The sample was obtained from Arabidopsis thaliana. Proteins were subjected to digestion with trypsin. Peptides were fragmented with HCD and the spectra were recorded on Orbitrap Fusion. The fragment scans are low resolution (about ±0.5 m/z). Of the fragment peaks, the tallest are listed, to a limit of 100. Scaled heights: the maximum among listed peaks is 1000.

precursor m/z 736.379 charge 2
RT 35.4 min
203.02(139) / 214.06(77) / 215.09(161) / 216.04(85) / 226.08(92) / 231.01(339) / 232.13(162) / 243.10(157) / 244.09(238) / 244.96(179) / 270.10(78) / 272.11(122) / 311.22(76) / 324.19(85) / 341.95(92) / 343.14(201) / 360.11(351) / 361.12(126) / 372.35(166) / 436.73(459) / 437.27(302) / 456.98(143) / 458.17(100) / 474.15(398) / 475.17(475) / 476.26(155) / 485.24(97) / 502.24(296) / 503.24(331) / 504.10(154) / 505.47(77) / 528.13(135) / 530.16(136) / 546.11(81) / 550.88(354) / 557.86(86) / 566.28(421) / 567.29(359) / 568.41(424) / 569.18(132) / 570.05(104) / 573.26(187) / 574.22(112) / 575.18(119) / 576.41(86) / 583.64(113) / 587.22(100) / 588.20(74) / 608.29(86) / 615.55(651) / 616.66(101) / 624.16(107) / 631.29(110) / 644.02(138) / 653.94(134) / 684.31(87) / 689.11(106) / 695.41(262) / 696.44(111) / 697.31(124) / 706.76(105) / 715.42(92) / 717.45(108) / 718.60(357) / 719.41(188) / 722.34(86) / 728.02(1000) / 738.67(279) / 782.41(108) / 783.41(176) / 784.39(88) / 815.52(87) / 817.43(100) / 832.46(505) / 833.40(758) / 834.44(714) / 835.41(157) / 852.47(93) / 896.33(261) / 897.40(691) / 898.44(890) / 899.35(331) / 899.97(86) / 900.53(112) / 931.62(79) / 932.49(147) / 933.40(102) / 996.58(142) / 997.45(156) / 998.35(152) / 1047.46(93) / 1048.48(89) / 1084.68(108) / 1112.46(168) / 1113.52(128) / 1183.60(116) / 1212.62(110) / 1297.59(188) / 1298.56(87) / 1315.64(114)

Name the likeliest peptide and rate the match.
* LEELDRENLANR, 90%

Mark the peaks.
* 615.55 = y10++
* 436.73 = y7++
* 550.88 = y9++
* 360.11 = y3
* 343.14 = y3-NH3
* 1297.59 = b11
* 1112.46 = b9
* 372.35 = b3
* 215.09 = a2
* 243.10 = b2
* 1113.52 = b9 isotope
* 272.11 = y2-NH3
* 1183.60 = b10
* 1212.62 = y10-NH3
* 587.22 = y5
* 485.24 = b4
* 1298.56 = b11 isotope

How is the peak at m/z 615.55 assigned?
The ion at m/z 615.55 is y10++, corresponding to the last 10 residues (ELDRENLANR), charge 2+.

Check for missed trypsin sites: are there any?
Missed cleavages: 1; C-terminal to R6.

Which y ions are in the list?
y3, y5, y7, y9 and y10.

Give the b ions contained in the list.
b2, b3, b4, b9, b10 and b11.